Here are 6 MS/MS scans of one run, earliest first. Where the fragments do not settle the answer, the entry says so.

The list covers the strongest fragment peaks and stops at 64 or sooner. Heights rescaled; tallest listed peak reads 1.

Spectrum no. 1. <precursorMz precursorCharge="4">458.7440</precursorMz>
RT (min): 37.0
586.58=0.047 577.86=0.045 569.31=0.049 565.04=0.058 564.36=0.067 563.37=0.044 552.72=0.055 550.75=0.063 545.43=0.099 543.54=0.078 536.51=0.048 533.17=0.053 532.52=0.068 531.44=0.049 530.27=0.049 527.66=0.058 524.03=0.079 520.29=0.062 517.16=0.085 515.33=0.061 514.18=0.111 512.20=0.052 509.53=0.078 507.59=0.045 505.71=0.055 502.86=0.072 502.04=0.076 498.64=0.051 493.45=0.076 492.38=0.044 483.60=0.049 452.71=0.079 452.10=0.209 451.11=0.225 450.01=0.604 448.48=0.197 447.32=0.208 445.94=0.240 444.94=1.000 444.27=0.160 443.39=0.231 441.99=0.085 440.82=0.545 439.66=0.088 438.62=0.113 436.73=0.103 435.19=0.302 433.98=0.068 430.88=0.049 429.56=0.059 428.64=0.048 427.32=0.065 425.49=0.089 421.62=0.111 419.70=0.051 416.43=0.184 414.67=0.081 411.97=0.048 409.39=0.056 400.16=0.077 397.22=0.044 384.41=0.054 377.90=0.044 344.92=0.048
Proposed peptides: not identified
Observed mass: 1830.947 Da

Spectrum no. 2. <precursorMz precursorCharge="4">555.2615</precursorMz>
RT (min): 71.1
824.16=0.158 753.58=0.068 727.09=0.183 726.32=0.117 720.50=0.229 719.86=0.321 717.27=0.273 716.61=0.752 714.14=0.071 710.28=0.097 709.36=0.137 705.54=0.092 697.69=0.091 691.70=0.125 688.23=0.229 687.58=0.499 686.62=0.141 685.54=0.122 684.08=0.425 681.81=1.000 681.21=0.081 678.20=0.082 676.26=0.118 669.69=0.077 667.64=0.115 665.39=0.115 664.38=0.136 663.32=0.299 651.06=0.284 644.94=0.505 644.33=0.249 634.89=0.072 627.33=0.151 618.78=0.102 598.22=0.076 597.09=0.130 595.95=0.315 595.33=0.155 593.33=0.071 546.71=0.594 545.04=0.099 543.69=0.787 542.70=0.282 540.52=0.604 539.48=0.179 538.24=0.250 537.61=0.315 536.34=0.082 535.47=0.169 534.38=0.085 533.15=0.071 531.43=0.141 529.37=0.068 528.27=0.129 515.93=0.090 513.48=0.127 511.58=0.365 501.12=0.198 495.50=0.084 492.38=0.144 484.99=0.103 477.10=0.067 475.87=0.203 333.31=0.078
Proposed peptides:
1. ASEFHYYKIEGVEHYMSK | strong
Error: -1.4 ppm
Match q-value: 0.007
Observed mass: 2217.017 Da
Fragment annotation: 333.31: y5^2 | 475.87: y8^2 or b12^3 | 528.27: y4 | 540.52: y9^2 | 634.89: b10^2 | 663.32: b11^2 | 687.58: y16^3 | 716.61: y17^3 | 717.27: b6-H2O | 824.16: y13^2

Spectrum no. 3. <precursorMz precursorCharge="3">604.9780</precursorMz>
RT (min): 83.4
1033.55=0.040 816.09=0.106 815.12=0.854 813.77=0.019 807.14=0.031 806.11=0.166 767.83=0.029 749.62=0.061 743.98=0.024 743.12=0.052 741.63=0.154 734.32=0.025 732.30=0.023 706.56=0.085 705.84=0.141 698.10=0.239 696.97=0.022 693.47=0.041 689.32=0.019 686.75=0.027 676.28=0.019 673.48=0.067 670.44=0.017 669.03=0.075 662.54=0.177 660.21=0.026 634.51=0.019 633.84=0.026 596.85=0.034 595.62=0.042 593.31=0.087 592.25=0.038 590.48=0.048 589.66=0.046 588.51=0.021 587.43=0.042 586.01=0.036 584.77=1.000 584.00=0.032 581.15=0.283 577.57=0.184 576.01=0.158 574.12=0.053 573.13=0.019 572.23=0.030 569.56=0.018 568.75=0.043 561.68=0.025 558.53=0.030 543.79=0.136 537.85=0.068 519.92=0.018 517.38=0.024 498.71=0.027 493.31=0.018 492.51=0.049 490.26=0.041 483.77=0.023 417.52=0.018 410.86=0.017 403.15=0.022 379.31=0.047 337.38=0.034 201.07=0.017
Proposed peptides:
1. AIFASGSPFDPVEYKGK | strong
Error: +1.5 ppm
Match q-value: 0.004
Observed mass: 1811.912 Da
Fragment annotation: 403.15: b4 | 490.26: b5 | 543.79: y15^3 | 590.48: y10^2 | 633.84: y11^2 | 662.54: y12^2 | 705.84: y13^2 | 741.63: y14^2 or b14^2 | 815.12: y15^2

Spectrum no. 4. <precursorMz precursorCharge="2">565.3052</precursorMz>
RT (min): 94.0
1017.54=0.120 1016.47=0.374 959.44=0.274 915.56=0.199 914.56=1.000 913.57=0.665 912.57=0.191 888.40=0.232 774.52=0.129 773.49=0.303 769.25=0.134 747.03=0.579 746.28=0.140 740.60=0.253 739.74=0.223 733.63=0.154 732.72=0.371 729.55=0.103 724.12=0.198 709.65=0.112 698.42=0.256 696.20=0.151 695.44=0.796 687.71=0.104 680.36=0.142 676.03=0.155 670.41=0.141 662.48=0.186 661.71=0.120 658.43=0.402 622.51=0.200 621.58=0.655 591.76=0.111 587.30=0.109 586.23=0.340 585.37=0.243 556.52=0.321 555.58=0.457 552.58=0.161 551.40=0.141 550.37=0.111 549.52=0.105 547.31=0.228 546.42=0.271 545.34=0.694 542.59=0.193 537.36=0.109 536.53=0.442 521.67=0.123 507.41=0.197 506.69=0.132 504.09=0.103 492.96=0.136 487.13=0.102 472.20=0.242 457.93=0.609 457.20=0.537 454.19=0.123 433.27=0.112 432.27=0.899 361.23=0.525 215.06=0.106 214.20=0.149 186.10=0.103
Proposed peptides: no peptide assigned
Observed mass: 1128.596 Da

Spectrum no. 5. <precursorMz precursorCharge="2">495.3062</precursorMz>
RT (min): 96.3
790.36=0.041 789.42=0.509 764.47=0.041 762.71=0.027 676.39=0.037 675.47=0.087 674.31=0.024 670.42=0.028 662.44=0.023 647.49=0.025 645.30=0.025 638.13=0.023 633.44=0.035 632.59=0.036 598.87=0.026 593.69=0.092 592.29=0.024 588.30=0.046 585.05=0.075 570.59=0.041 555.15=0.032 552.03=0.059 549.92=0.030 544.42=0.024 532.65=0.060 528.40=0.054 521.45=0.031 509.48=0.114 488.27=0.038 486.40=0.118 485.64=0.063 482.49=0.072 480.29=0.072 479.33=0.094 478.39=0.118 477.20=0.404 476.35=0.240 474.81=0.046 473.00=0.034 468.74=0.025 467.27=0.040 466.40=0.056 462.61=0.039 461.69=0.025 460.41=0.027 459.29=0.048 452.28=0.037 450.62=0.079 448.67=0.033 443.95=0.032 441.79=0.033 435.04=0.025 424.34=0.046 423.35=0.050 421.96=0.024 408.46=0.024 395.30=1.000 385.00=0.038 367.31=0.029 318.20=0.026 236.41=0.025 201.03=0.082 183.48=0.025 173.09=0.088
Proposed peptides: unassigned
Observed mass: 988.598 Da

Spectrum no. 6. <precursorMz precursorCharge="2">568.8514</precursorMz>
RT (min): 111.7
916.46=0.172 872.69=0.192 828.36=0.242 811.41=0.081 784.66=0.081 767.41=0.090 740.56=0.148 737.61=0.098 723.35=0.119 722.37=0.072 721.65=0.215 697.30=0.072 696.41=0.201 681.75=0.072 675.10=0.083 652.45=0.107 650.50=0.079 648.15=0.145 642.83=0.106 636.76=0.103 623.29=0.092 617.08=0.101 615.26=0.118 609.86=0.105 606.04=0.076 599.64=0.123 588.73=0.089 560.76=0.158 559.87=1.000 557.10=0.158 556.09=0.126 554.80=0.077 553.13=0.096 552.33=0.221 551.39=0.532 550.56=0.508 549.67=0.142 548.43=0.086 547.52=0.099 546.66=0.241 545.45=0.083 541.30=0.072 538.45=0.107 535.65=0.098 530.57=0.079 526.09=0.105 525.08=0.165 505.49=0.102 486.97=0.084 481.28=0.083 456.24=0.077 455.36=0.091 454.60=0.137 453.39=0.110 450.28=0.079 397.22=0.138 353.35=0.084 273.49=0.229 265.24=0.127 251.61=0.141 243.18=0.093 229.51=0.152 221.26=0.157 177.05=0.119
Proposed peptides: unassigned
Observed mass: 1135.688 Da

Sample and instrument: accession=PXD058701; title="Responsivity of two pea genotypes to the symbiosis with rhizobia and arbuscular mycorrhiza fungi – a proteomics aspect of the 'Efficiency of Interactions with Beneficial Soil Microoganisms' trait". The origin of the sample is Lathyrus oleraceus. Recorded for this sample: strain: k-3358 (low responsive); material: root; treatment: non-inoculated control; time: 4 weeks growth; medium: non-sterile soil. Protein digestion was performed with trypsin. Measured on LTQ Orbitrap (CID). Fragment m/z values are accurate only to about 0.5.